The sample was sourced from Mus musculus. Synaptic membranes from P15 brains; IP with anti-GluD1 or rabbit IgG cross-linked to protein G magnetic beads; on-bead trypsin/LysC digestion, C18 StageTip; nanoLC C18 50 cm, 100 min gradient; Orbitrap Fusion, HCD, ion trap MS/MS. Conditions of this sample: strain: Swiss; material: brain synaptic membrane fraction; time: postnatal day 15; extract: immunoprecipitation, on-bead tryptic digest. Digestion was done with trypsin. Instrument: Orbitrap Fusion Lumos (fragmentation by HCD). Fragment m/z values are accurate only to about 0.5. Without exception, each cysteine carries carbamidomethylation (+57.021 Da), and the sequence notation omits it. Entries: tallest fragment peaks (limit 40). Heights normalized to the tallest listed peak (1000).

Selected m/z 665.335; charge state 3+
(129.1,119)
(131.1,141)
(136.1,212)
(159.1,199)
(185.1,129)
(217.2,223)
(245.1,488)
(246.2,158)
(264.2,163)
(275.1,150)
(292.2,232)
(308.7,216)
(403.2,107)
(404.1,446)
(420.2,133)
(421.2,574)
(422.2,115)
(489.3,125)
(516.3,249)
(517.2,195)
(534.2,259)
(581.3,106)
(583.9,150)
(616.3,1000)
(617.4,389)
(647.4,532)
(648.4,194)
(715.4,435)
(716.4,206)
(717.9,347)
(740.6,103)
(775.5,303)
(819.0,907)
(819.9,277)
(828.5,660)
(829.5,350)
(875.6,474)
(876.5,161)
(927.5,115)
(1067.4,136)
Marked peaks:
m/z 420.2: y_3 +SWK
m/z 616.3: y_5 +PV
m/z 308.7: y_5(2+)
m/z 715.4: y_6 +V
m/z 828.5: y_7 +L
m/z 927.5: y_8 +V
m/z 1067.4: b_12
m/z 534.2: b_12(2+)
m/z 583.9: b_13(2+) +V
m/z 129.1: y_1-H2O
m/z 403.2: y_3-NH3
m/z 131.1: a_2
m/z 617.4: y_5 iso1
m/z 716.4: y_6 iso1
m/z 829.5: y_7 iso1
Shortlist: {"SASSTSSGSNSNVLVPVSWK": "90%"}
PTMs: none; Monoisotopic mass: 1992.9752 Da; Explained intensity: 38%; Source protein: Protein furry homolog (Fry, E9Q8I9); Residues: 2373-2392; Stretches of unproven order: S1-N12, P16-V17, S18-K20